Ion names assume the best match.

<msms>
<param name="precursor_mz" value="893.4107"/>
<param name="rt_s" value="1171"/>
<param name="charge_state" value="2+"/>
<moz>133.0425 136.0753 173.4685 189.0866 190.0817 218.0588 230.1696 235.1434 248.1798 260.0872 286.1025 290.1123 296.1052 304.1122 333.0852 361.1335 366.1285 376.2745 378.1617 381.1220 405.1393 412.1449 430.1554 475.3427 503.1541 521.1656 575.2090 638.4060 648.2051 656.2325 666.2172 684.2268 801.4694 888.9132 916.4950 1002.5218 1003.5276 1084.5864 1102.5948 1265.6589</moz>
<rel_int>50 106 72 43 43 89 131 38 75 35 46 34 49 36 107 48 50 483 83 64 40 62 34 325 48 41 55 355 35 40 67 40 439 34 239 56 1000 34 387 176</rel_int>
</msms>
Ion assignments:
y1 376.27
y2 475.34
y3 638.41
y4 801.47
y5 916.50
y6 1003.53
y7 1102.59
y8 1265.66
b2 189.09
b3 304.11
b4 361.13
b5 521.17
b6 684.23
y7-H2O 1084.59
b3-H2O 286.10
b5-H2O 503.15
b6-H2O 666.22
a6 656.23
int. GC[+57.0215] 218.06
int. SDG 260.09
int. DGC[+57.0215] 333.09
int. SDY 366.13
int. GC[+57.0215]Y 381.12
Imm-C(cam) 133.04
Imm-Y 136.08
cleaved tag 230.17
First choice: TSDGC[+57.0215]YVSDYYVK[+229.1629] (confidence 99%)
Elemental formula: C76[13C]4H117N16[15N]O27S
Precursor error: -3.4 ppm
Share of listed intensity explained: 86%
Bond coverage: 11 of 12
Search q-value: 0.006

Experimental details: Taxonomy: Thermochaetoides thermophila. Sample conditions: strain: CGMCC 3.17990; material: mycelium; medium: CCM medium; time: 3 days growth; temperature: 30, 50 and 55 °C mixed in one TMT set; fraction: 6. Proteolysis: trypsin. Instrument: Q Exactive Plus, HCD.